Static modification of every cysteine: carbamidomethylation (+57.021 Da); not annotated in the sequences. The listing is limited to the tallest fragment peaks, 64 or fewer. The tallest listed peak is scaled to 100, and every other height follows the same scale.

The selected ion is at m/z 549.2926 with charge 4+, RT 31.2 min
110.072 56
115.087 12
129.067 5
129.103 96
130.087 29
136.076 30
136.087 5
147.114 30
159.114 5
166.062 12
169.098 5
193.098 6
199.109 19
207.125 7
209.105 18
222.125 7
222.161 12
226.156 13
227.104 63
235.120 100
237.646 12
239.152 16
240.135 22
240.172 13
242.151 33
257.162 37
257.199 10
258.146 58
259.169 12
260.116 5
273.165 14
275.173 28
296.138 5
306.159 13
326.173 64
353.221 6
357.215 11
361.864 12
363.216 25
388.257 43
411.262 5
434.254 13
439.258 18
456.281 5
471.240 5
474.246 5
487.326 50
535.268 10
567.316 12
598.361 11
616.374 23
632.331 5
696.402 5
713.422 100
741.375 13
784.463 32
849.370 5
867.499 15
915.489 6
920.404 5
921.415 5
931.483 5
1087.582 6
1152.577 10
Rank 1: KKPHASVGTHGYM(+15.99)APEVLQK
Posterior probability: 90%
Mods: oxidation on M13; Elemental formula: C97H156N28O28S; Monoisotopic mass: 2193.1365 Da; Share of listed intensity explained: 85%; Cleavages seen: 9 of 19; Neutral mass: 2193.141 Da
Fragment annotation:
110.072 56 "imm(H)"
115.087 12 "unassigned"
129.067 5 "unassigned"
129.103 96 "b2++"
130.087 29 "y1-NH3"
136.076 30 "imm(Y)"
136.087 5 "unassigned"
147.114 30 "y1"
159.114 5 "unassigned"
166.062 12 "unassigned"
169.098 5 "int. AP"
193.098 6 "unassigned"
199.109 19 "int. PE-CO"
207.125 7 "int. PH-CO"
209.105 18 "int. HA"
222.125 7 "unassigned"
222.161 12 "unassigned"
226.156 13 "int. KP"
227.104 63 "int. PE"
235.120 100 "int. PH"
237.646 12 "b4-NH3++"
239.152 16 "unassigned"
240.135 22 "unassigned"
240.172 13 "b2-NH3"
242.151 33 "int. LQ"
257.162 37 "y2-H2O"
257.199 10 "b2"
258.146 58 "y2-NH3"
259.169 12 "unassigned"
260.116 5 "unassigned"
273.165 14 "b5-NH3++"
275.173 28 "y2"
296.138 5 "int. HAS"
306.159 13 "int. PHA"
326.173 64 "int. PEV"
353.221 6 "unassigned"
357.215 11 "y6++"
361.864 12 "unassigned"
363.216 25 "int. KPH"
388.257 43 "y3"
411.262 5 "unassigned"
434.254 13 "int. KPHA"
439.258 18 "int. PEVL"
456.281 5 "unassigned"
471.240 5 "unassigned"
474.246 5 "unassigned"
487.326 50 "y4"
535.268 10 "unassigned"
567.316 12 "int. PEVLQ"
598.361 11 "y5-H2O"
616.374 23 "y5"
632.331 5 "b12++"
696.402 5 "y6-NH3"
713.422 100 "y6"
741.375 13 "b14++"
784.463 32 "y7"
849.370 5 "unassigned"
867.499 15 "y8-CH4SO"
915.489 6 "unassigned"
920.404 5 "unassigned"
921.415 5 "unassigned"
931.483 5 "unassigned"
1087.582 6 "y10-CH4SO"
1152.577 10 "unassigned"

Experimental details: The biological material was derived from Homo sapiens. Protease: trypsin. Fragmentation | HCD.